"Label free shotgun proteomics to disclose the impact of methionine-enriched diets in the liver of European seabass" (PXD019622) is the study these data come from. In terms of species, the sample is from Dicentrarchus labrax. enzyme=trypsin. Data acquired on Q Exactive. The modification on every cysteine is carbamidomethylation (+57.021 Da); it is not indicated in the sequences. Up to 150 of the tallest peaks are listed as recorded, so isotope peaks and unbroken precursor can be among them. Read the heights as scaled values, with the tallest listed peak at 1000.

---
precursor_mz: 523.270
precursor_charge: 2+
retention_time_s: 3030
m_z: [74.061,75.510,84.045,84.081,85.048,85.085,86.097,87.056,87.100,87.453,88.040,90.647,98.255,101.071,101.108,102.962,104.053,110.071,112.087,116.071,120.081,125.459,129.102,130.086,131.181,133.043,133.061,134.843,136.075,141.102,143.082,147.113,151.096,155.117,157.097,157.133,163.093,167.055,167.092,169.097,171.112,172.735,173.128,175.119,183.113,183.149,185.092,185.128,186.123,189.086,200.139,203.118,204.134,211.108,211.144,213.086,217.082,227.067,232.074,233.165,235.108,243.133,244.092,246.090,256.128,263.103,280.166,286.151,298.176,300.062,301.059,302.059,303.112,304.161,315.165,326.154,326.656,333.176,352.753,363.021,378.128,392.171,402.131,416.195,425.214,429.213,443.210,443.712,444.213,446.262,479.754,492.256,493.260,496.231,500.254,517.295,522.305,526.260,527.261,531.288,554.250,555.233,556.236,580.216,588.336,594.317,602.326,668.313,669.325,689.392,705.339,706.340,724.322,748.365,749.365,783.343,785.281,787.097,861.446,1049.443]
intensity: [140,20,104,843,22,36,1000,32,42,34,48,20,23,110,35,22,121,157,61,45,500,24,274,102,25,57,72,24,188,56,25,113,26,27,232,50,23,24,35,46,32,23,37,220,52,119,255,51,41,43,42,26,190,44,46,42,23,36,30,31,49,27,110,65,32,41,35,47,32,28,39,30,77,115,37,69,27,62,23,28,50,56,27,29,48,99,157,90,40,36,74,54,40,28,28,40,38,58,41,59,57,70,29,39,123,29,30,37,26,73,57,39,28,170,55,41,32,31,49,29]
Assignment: SPICAALEGK (high)
Modified residues: only the fixed ones | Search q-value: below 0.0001 | Order not shown by the fragments: none
Labelled peaks: 84.045 imm E-H2O, 84.081 imm K-NH3, 85.048 imm E-H2O M+1, 85.085 imm K-NH3 M+1, 86.097 imm L/I, 87.100 imm L/I M+1, 101.108 imm K, 129.102 y(1)-H2O, 130.086 y(1)-NH3, 133.043 imm C(cam), 147.113 y(1), 157.097 a(2), 185.092 b(2), 186.123 y(2)-H2O, 204.134 y(2), 280.166 b(3)-H2O, 298.176 b(3), 303.112 CAA internal, 315.165 y(3)-H2O, 333.176 y(3), 416.195 ICAA internal, 446.262 y(4), 479.754 y(9)^2, 517.295 y(5), 588.336 y(6), 748.365 y(7), 749.365 y(7) M+1, 861.446 y(8)